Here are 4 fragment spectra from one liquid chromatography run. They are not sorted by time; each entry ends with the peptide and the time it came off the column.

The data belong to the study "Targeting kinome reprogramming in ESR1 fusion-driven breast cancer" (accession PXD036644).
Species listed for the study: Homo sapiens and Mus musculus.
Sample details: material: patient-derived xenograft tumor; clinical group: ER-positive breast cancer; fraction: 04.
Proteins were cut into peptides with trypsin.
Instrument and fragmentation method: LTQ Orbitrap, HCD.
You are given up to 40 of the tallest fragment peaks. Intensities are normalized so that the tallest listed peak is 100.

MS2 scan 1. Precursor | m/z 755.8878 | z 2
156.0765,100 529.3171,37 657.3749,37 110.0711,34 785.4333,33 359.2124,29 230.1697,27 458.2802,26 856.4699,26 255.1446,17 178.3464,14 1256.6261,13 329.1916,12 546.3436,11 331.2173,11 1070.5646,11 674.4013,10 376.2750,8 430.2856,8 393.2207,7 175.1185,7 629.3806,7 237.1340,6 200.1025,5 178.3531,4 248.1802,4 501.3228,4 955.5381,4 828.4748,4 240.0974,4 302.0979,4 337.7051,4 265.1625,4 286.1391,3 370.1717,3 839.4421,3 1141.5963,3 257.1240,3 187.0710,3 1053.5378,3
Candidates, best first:
* [+229.1629]-EVAQQAVDADVH (very high)
Fragment matches: y1 (156.0765), b3 (529.3171), b4 (657.3749), imm(H) (110.0711), b5 (785.4333), b1 (359.2124), cleaved tag (230.1697), b2 (458.2802), b6 (856.4699), y2 (255.1446), b10 (1256.6261), a1 (331.2173), b8 (1070.5646), a2 (430.2856), a4 (629.3806), y2-H2O (237.1340), AQ internal (200.1025), a3 (501.3228), b7 (955.5381), a6 (828.4748), DAD internal (302.0979), AVD internal (286.1391), y3 (370.1717), b6-NH3 (839.4421), b9 (1141.5963), QQ internal (257.1240), DA internal (187.0710), b8-NH3 (1053.5378)
Recorded at 38.9 min

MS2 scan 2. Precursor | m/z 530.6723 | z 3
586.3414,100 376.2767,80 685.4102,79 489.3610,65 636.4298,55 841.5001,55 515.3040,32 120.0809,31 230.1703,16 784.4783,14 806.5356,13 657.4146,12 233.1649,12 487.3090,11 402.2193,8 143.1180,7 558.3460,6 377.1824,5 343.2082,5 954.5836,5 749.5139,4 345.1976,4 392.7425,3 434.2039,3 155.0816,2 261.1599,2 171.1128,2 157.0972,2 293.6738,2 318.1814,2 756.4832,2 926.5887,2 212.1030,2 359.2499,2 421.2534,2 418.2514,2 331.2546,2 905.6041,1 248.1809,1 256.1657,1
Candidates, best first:
* [+229.1629]-DGIAVVGIFLK[+229.1629] (very high)
Fragment matches: b4 (586.3414), y1 (376.2767), b5 (685.4102), y2 (489.3610), y3 (636.4298), b7 (841.5001), b3 (515.3040), imm(F) (120.0809), cleaved tag (230.1703), b6 (784.4783), y5 (806.5356), a5 (657.4146), IF-CO internal (233.1649), a3 (487.3090), b2 (402.2193), GI-CO internal (143.1180), a4 (558.3460), b8 (954.5836), y4 (749.5139), b1 (345.1976), IF internal (261.1599), GI internal (171.1128), VG internal (157.0972), GIF internal (318.1814), a6 (756.4832), a8 (926.5887), y1-NH3 (359.2499), y6 (905.6041), VVG internal (256.1657)
Recorded at 100.0 min

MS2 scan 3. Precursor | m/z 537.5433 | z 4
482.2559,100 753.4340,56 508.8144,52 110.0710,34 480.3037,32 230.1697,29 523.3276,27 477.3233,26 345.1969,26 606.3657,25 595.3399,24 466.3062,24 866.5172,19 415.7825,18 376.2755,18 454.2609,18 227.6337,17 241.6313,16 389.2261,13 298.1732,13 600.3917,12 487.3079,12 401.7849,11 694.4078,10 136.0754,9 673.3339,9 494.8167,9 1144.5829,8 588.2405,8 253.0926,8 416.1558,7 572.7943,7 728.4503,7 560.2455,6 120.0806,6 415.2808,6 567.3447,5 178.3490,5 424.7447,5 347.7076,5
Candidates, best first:
* [+229.1629]-DHLVTAYN[+0.9840]HLFETK[+229.1629] (high)
Fragment matches: b2 (482.2559), y4 (753.4340), imm(H) (110.0710), cleaved tag (230.1697), y2 (477.3233), b1 (345.1969), y3 (606.3657), b3 (595.3399), y5 (866.5172), y1 (376.2755), a2 (454.2609), b2^2 (241.6313), b5-H2O^2 (389.2261), b3^2 (298.1732), b4 (694.4078), imm(Y) (136.0754), b8 (1144.5829), N[+0.9840]H internal (253.0926), YN[+0.9840]H internal (416.1558), b8^2 (572.7943), imm(F) (120.0806), a3 (567.3447), b6-H2O^2 (424.7447), b4^2 (347.7076)
Recorded at 67.3 min

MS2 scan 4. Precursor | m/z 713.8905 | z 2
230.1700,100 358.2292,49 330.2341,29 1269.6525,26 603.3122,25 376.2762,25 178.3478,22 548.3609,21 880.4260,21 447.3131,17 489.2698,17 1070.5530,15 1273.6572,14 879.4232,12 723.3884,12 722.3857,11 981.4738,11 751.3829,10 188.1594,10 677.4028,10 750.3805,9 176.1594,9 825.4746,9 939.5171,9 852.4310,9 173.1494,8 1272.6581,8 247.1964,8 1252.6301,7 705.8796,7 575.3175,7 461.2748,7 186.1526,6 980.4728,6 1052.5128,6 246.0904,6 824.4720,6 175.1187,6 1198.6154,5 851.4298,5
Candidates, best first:
* [+229.1629]-QMNFETAK[+229.1629] (very high)
Fragment matches: cleaved tag (230.1700), b1 (358.2292), a1 (330.2341), b3 (603.3122), y1 (376.2762), y3 (548.3609), y2 (447.3131), b2 (489.2698), b5 (879.4232), a4 (722.3857), y4 (677.4028), b4 (750.3805), a3 (575.3175), a2 (461.2748), b6 (980.4728), MN internal (246.0904), y5 (824.4720), a5 (851.4298)
Recorded at 47.3 min